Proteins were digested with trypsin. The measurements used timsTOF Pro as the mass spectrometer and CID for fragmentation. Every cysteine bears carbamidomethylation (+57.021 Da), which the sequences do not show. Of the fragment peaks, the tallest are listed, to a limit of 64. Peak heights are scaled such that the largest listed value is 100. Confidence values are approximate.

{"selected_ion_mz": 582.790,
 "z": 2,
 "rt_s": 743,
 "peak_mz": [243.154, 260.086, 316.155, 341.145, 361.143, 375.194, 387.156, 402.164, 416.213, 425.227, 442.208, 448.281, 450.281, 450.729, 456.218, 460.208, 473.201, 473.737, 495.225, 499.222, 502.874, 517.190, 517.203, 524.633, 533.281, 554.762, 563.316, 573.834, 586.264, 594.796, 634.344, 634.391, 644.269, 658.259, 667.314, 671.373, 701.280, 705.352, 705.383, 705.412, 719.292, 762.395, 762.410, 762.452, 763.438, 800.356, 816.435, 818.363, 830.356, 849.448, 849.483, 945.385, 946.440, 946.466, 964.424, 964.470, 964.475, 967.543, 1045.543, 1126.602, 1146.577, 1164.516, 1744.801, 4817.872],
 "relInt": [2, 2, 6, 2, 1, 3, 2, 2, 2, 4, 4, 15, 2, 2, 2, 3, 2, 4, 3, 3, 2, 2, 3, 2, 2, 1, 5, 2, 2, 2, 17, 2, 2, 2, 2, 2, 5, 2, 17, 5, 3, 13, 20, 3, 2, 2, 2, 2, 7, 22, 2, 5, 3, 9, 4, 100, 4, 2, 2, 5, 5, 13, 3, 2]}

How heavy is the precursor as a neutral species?
It comes to 1163.565 Da, via (m/z − 1.00728) × 2.

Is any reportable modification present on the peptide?
The answer is no.

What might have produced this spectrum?
- TVDSGAADTTVK	high

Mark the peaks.
964.470 → y10
849.448 → y9
705.383 → y7
634.344 → y6
448.281 → y4
762.395 → y8
316.155 → b3
563.316 → y5
425.227 → y9^2
473.737 → y10-H2O^2
460.208 → b5
946.440 → y10-H2O
818.363 → b9
800.356 → b9-H2O
416.213 → y9-H2O^2
1045.543 → y11-H2O

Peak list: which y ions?
y4, y5, y6, y7, y8, y9 and y10.

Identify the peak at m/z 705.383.
That peak, m/z 705.383, is y7: the last 7 residues (AADTTVK), charge 1+.

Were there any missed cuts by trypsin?
No missed sites.